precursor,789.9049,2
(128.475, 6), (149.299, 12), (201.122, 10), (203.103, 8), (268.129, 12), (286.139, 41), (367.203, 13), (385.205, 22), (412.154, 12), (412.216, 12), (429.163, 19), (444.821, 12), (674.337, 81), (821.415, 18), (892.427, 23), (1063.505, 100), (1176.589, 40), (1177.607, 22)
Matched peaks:
ion	m/z
y6	674.337
y10	1063.505
y11	1176.589
b2	203.103
b3-H2O	286.139
b4-H2O	385.205
internal-TV	201.122
internal-PDSE	429.163
Best match: TTTVIGNAFPDSEVK (fairly high)
Modifications: none | Chemical formula: C69H111N17O25 | Monoisotopic mass: 1577.7937 Da | Error: +1.0 ppm | Backbone bonds with an ion: 4 of 14 | Protein: DNA-directed RNA polymerase subunit beta (rpoB, Q932F8) | Protein positions: 359-373 | Taxon: Staphylococcus aureus | Neutral mass: 1577.795 Da

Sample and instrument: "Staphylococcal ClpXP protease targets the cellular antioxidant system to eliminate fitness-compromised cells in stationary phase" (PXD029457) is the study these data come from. The sample analysed here came from Staphylococcus aureus. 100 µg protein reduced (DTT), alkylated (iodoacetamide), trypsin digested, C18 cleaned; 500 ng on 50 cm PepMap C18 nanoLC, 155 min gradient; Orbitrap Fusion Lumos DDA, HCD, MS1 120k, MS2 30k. The proteins were cleaved with trypsin. Instrument | Orbitrap Fusion Lumos.